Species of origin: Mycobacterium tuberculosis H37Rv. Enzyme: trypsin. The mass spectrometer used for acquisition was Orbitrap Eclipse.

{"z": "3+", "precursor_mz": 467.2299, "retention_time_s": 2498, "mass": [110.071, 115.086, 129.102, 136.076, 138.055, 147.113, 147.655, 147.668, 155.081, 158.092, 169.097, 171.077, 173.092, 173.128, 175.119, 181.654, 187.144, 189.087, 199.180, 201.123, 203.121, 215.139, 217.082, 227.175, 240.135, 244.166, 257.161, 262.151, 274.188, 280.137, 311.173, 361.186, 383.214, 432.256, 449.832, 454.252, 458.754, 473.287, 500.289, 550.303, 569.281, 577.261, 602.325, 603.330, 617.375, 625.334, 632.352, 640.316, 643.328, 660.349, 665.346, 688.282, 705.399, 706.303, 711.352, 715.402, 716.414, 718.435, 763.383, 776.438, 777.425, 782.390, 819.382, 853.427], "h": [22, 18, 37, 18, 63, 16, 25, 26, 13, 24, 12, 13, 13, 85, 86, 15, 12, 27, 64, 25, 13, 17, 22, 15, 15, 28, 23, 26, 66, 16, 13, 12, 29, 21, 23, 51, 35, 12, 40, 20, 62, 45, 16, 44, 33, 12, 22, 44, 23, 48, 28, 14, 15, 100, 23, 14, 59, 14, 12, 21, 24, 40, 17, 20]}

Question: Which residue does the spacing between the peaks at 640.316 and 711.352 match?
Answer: The residue mass of alanine (A) is 71.037, which matches the gap of 71.036.

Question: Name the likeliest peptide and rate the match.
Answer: AM(ox)QSLAAAADAAHR
Match probability: 99%

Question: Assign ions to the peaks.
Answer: 110.071 immonium H, 155.081 b2-CH4SO, 158.092 y1-NH3, 175.119 y1, 383.214 y3, 454.252 y4, 569.281 y5, 625.334 b7-CH4SO, 640.316 y6, 711.352 y7, 782.390 y8, 853.427 y9

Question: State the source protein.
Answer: Probable peptidoglycan biosynthesis protein MviN (mviN, P9WJK3), residues 811 to 824.

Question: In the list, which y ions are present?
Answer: y1, y3, y4, y5, y6, y7, y8 and y9.

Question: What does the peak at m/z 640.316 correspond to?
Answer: You are looking at y6 at m/z 640.316, which corresponds to the last 6 residues (ADAAHR), charge 1+.